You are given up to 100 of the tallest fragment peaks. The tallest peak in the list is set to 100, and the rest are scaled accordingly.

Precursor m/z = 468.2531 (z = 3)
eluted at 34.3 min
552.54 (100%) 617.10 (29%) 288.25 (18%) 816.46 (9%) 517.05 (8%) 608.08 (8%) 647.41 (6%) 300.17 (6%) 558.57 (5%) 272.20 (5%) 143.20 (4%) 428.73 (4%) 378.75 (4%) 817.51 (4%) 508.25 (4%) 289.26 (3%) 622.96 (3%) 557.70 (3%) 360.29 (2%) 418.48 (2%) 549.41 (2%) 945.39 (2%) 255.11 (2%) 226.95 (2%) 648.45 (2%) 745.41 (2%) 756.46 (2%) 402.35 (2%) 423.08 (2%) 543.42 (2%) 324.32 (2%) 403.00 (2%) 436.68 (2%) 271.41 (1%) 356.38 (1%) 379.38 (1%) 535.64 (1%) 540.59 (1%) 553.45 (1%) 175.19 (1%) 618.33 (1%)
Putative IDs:
* (+57.02)-LEAQTRPFDIR, probability 85%
Modified residues: carbamidomethylation on the N-terminus
Elemental formula: C61H99N19O19
Calculated monoisotopic mass: 1401.7365 Da
Matched intensity: 77%
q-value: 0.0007
Assigned peaks:
143.20,a1
272.20,a2
288.25,y2
300.17,b2
378.75,b6(2+)
418.48,b7-H2O(2+)
517.05,y8(2+)
549.41,b9-H2O(2+)
552.54,y9(2+)
558.57,b9(2+)
608.08,y10-H2O(2+)
617.10,y10(2+)
647.41,y5
648.45,y5+i
756.46,b6

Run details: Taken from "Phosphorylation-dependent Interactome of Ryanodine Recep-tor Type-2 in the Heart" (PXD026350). The biological source of the sample is Mus musculus. The sample: material: heart ventricle lysate; treatment: anti-RyR2 antibody. Proteins were proteolysed with trypsin. The measurements used LTQ Orbitrap Discovery as the mass spectrometer and CID for fragmentation. Fragment masses are of low resolution, good to about 0.5 m/z.